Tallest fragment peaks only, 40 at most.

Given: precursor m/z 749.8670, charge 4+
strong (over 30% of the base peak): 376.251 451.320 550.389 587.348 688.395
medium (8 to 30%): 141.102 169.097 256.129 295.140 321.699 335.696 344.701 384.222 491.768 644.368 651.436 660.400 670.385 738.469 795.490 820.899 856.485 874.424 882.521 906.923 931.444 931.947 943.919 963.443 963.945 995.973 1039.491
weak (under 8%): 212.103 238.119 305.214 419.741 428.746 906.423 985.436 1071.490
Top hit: [TMTpro]-APNTPASGANGDGSM[Oxidation]SQTQSGSTVK[TMTpro] with a sodium ion in place of a proton (+21.982 Da); the site is not settled
How sure: highly likely
Protein match: Protease 1 (P15636)
Protein positions: 287-311
Species: Achromobacter lyticus
Neutral mass: 2995.439 Da
Ion assignments: {"y1+": 451.32, "y2+": 550.39, "y3+": 651.44, "y4+": 738.47, "y5+": 795.49, "y6+": 882.52, "y15++": 906.42, "y16++": 963.44, "b1+": 376.25, "b3+": 587.35, "b4+": 688.40, "b6+": 856.49, "y15-CH4SO++": 874.42, "y16-CH4SO++": 931.44, "b4-H2O+": 670.39, "a4+": 660.40, "int PA-CO": 141.10, "int PA": 169.10, "int PN": 212.10, "int PAS-H2O": 238.12, "int PAS": 256.13, "whole tag": 305.21, "y15++ M+1": 906.92, "y16-CH4SO++ M+1": 931.95, "y16++ M+1": 963.95}

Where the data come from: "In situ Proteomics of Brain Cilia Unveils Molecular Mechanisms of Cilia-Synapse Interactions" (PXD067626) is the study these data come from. Sample source (organism): Mus musculus. Sample conditions: extract: streptavidin-enriched biotinylated proteins; fraction: fraction 6. The proteins were cleaved with trypsin. Fragmentation type: HCD.